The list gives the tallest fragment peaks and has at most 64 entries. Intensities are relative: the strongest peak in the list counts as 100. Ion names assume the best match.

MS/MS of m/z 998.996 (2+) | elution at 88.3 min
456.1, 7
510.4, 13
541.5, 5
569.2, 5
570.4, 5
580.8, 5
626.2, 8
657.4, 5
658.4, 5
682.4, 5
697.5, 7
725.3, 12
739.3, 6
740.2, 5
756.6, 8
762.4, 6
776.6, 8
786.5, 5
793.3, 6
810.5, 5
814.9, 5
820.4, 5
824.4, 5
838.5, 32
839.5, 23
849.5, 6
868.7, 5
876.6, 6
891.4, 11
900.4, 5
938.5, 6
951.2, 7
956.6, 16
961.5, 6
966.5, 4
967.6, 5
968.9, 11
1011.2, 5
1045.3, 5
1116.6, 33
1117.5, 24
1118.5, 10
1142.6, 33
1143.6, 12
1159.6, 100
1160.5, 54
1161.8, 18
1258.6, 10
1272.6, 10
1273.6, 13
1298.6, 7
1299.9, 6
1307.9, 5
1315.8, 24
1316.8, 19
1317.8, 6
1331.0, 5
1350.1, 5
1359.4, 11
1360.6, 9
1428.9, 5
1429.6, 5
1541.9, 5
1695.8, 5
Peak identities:
1159.6  y(10)
1160.5  y(10) M+1
1142.6  y(10)-NH3
838.5  b(7)
1315.8  y(12)
1316.8  y(12) M+1
1143.6  y(10)-NH3 M+1
891.4  y(8)
1258.6  y(11)
776.6  y(7)
1298.6  y(12)-NH3
456.1  b(3)
739.3  b(6)
658.4  y(12)²⁺
569.2  b(4)
820.4  b(7)-H2O
1541.9  y(14)
1428.9  y(13)
810.5  a(7)
682.4  b(5)
541.5  a(4)
Matches:
- YYEILGVPK[Carbamyl]DASQDDLK, probability 0.40

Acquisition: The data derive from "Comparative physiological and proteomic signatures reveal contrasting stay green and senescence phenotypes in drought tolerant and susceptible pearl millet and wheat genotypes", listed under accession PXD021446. Species listed for the study: Triticum aestivum and [Pennisetum] glaucum subsp. monodii. Recorded for this sample: extract: total protein, SDS-PAGE pre-fractionated, in-gel tryptic digest. Proteins were digested with trypsin. Instrument = LTQ Orbitrap Elite; fragmentation = CID. The fragment scans are low resolution (about ±0.5 m/z).